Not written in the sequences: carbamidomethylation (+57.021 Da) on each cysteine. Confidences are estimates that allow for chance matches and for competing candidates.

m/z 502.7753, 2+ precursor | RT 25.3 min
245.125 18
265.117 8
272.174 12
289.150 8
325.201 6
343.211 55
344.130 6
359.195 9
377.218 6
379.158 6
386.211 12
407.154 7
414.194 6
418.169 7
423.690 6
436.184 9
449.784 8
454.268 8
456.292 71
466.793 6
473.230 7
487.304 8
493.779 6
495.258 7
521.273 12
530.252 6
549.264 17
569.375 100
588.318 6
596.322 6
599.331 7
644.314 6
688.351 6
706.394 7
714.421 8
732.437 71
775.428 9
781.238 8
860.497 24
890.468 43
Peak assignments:
  272.174 y2
  343.211 y3
  456.292 y4
  569.375 y5
  732.437 y6
  860.497 y8
  436.184 b5
  549.264 b6
  418.169 b5-H2O
  521.273 a6
  493.779 prec-H2O^2
  379.158 internal SGAY
Putative peptide: GSGAYLIAPR
Probability correct: 0.99
Bond coverage: 6 of 9; From protein: TonB-dependent receptor (CCNA_01859, A0A0H3C8C8); Specificity: one end was not made by the enzyme; Residues the ladder does not order: G1-S2, G3-A4, P9-R10

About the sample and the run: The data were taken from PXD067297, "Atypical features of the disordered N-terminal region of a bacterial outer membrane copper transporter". The sample derives from Caulobacter vibrioides NA1000. The sample: strain: NA1000; medium: PYE. Digest: trypsin. Which instrument? timsTOF Pro.